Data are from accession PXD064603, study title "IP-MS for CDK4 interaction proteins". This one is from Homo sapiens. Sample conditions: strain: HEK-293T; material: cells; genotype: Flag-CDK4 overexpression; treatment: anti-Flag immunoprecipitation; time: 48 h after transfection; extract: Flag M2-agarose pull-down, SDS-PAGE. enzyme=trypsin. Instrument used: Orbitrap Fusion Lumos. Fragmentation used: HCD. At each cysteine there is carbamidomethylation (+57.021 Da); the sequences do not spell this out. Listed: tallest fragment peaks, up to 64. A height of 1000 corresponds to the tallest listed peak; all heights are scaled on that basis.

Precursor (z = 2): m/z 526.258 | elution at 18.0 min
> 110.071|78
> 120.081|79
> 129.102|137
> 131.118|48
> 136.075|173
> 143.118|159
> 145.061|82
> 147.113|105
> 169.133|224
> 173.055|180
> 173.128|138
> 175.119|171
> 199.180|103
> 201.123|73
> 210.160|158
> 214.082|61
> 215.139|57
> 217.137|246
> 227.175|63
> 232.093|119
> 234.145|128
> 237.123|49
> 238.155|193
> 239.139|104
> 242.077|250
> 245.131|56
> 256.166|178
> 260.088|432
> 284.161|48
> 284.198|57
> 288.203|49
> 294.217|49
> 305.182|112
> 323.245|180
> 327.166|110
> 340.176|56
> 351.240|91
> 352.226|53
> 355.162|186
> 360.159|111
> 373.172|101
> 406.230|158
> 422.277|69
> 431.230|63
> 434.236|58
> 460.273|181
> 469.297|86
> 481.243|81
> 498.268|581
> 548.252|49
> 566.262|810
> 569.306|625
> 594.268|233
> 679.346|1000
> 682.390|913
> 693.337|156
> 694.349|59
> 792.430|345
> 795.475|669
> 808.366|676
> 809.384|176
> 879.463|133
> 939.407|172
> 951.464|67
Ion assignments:
ion	m/z
y1 +K	147.113
y2 +S	234.145
y3 +A	305.182
y4 +T	406.230
y5 +C	566.262
y6 +I	679.346
y6++	340.176
y7 +L	792.430
y8 +S	879.463
b2 +N[Deamidated]G	173.055
b3 +S	260.088
b4 +L	373.172
y1-H2O	129.102
y5-H2O	548.252
y8-H2O++	431.230
b3-H2O	242.077
b4-H2O	355.162
a2	145.061
a3	232.093
Call: N[Deamidated]GSLICTASK (0.98)
PTMs: deamidation on N1
Matched intensity: 36%
Protein match: Coronin-1C (CORO1C, Q9ULV4)
Stretches of unproven order: N1-G2